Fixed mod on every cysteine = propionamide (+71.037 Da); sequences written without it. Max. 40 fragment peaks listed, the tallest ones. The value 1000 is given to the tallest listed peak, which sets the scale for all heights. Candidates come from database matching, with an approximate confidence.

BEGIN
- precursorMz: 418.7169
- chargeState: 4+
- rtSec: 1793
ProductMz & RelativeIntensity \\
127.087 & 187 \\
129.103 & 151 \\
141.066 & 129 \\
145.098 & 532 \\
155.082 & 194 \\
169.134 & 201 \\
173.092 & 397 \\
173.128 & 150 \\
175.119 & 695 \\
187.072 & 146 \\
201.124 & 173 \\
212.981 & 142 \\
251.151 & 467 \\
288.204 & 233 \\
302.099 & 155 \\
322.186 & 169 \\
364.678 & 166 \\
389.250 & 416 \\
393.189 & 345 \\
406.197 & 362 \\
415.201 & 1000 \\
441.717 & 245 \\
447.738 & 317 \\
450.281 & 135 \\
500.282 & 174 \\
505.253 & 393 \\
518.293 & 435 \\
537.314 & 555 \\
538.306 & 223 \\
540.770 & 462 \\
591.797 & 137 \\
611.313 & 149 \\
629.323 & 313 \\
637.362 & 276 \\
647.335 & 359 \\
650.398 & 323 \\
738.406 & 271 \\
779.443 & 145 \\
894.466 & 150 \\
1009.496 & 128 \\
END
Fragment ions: b_8++ (415.20), y_1 (175.12), b_2 (251.15), y_4 (518.29), y_3 (389.25), b_8-H2O++ (406.20), y_5 (647.34), int. HGTP (393.19), y_5-H2O (629.32), y_2 (288.20), y_4-H2O (500.28), b_3 (322.19), b_7++ (364.68)
Best candidate: LHAPDHGTPVEETLR
Reliability: 0.99
Could also be: none
Elemental formula: C72H114N22O24
Calculated mass: 1670.8376 Da
Intensity explained: 44%
Cleavages seen: 9 of 14
From protein: Aldo-keto reductase family 7 member A2 (AKR7A2, A0AAA9S338)
Location: 259-273
Species: Bos taurus
Precursor neutral mass: 1670.838 Da
Residues the ladder does not order: L1-H2, P4-G7, P9-V10

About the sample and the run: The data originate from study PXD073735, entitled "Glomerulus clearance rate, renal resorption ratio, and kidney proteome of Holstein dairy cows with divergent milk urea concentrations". The specimen is from Bos taurus. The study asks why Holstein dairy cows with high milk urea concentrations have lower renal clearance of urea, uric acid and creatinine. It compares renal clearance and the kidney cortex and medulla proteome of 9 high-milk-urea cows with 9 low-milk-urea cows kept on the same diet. Recorded for this sample: strain: German Holstein; material: kidney cortex and medulla; medium: total mixed ration, 15% crude protein. The proteins had been digested by trypsin. Instrument for these spectra: Q Exactive HF.